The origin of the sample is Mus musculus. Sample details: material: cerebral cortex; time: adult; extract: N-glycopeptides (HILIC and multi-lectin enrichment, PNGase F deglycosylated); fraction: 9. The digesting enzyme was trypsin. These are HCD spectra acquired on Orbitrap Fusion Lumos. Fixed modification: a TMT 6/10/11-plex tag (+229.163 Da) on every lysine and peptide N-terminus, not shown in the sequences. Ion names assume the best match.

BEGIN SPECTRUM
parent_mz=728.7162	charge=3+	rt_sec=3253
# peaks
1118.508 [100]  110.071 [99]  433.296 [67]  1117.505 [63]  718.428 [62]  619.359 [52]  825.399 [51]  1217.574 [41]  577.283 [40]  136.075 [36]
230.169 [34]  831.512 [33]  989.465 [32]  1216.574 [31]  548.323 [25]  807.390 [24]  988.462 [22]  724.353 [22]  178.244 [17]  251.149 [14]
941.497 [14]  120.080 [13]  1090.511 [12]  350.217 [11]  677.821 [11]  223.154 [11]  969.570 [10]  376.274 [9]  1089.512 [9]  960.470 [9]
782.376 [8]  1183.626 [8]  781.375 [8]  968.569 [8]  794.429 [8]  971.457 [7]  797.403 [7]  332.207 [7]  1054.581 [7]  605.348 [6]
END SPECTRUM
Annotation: 110.071 [immonium H], 120.080 [immonium F], 136.075 [immonium Y], 223.154 [internal-HL-CO], 230.169 [tag ion], 251.149 [internal-HL], 350.217 [internal-VHL], 376.274 [y(1)], 433.296 [y(2)], 548.323 [y(3)], 577.283 [b(3)], 619.359 [y(4)], 718.428 [y(5)], 724.353 [b(4)], 797.403 [a(5)], 807.390 [b(5)-H2O], 825.399 [b(5)], 831.512 [y(6)], 960.470 [a(6)], 968.569 [y(7)], 988.462 [b(6)], 1089.512 [a(7)], 1090.511 [a(7) iso1], 1117.505 [b(7)], 1216.574 [b(8)], 1217.574 [b(8) iso1]
Peptide call: TMN[+0.9840]FTYEVHLVADGK
Probability correct: 0.90
Other contenders: none
Mods: deamidation on N3
Molecular formula: C93[13C]8H156N20[15N]2O29S
Monoisotopic mass: 2183.1338 Da
Error: -3.2 ppm
Bond coverage: 12 of 14
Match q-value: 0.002
Protein's organism: Mus musculus
Observed mass: 2183.127 Da